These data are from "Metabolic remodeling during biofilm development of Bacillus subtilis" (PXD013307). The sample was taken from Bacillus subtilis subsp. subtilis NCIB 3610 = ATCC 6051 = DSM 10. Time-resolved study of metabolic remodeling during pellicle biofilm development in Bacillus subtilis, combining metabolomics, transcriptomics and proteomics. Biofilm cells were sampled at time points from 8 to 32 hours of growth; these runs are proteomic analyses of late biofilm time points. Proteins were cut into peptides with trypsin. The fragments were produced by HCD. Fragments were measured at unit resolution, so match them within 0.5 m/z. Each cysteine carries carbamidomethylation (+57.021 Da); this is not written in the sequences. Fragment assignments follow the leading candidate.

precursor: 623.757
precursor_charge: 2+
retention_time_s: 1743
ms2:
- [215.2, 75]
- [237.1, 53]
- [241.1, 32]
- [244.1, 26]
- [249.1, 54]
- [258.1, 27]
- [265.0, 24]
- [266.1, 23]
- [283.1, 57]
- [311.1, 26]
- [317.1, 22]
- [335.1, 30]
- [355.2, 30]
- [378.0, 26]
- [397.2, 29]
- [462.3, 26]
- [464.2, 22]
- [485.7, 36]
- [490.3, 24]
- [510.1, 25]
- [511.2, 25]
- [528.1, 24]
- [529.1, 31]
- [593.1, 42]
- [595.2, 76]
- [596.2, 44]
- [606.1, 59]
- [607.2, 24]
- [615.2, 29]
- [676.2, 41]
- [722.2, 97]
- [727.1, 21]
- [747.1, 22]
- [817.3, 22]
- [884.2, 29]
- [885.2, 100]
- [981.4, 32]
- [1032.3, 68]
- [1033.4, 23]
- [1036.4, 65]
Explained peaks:
885.2: y6
722.2: y5
215.2: b2
1032.3: y7
593.1: y4
335.1: y2
1033.4: y7+i
317.1: y2-H2O
464.2: y3
Possible peptides:
* DVFYEEECR	99%
Modified residues: only the fixed ones | Elemental formula: C53H75N13O20S | Calculated monoisotopic mass: 1245.4972 Da | Matched intensity: 31% | Bonds covered: 6 of 8 | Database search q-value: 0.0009 | Protein match: Dihydroorotate dehydrogenase B (NAD(+)), electron transfer subunit (pyrK, P25983) | Order not fixed by the main ion series: D1-V2, C8-R9